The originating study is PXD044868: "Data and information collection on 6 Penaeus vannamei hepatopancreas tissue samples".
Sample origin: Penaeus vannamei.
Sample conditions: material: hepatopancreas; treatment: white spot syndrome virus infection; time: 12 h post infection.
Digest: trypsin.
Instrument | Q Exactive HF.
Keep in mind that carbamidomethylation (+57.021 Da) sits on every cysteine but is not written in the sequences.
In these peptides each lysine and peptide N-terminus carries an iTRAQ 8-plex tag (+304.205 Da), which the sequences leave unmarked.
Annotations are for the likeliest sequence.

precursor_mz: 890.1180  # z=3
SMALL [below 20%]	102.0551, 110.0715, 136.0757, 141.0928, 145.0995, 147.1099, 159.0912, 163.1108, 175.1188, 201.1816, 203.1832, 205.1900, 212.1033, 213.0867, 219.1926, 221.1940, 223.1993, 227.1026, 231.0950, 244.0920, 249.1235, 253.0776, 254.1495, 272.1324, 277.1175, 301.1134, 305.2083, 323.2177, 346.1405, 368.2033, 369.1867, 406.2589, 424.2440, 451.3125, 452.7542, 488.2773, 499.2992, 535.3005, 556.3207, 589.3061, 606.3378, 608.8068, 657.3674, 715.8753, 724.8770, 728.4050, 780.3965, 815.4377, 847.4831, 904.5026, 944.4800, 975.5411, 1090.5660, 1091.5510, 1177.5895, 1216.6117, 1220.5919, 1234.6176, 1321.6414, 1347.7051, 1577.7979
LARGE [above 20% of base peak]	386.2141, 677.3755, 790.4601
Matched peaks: {"y(1) +R": 175.1188, "y(3) +PN": 386.2141, "y(4) +I": 499.2992, "y(5) +G": 556.3207, "y(6) +T": 657.3674, "y(7) +A": 728.4050, "y(8) +S": 815.4377, "y(9) +E": 944.4800, "y(10) +F": 1091.5510, "y(11) +E": 1220.5919, "y(12) +T": 1321.6414, "b(1) +T": 406.2589, "b(2) +E": 535.3005, "b(3) +A": 606.3378, "b(4) +A": 677.3755, "b(5) +L": 790.4601, "b(6) +G": 847.4831, "b(7) +G": 904.5026, "b(8) +A": 975.5411, "b(9) +D": 1090.5660, "b(10) +S": 1177.5895, "b(11) +G": 1234.6176, "b(12) +L": 1347.7051, "b(14) +TE": 1577.7979, "y(2)-17": 272.1324, "y(3)-18": 368.2033, "y(3)-17": 369.1867, "b(11)-18": 1216.6117, "int. PN": 212.1033, "int. GAD": 244.0920, "int. EF-28": 249.1235, "int. EF": 277.1175, "int. GGAD": 301.1134, "Imm-E": 102.0551}
Potential peptides:
  TEAALGGADSGLTEFESATGIPNR 99%
Modifications: only the fixed ones
Backbone bonds with an ion: 22 of 23
Order not shown by the fragments: P22-N23